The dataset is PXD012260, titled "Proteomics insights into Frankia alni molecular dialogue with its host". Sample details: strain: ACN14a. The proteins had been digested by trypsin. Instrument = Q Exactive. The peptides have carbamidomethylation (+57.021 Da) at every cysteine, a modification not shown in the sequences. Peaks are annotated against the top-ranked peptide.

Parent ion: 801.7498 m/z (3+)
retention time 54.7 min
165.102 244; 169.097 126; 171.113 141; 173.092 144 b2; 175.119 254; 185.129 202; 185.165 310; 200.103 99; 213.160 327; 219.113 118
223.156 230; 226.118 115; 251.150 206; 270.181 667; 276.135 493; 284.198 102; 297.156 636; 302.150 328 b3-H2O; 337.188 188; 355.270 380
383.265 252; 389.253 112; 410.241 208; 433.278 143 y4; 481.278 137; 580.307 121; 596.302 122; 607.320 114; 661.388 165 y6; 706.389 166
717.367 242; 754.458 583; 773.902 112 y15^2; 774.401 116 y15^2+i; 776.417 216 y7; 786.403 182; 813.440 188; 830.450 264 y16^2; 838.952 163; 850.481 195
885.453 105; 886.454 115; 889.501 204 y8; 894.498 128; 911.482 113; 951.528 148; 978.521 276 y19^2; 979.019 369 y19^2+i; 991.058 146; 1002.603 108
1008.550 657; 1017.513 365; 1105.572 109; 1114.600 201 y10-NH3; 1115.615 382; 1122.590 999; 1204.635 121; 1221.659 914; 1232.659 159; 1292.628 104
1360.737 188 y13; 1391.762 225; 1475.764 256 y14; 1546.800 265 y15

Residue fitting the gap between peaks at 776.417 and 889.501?
Spacing 113.084 -> leucine or isoleucine (L/I), residue mass 113.084.

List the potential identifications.
ATFQPAQIAN[+0.9840]GATELLDEVGKTK
Confidence: confident, 98%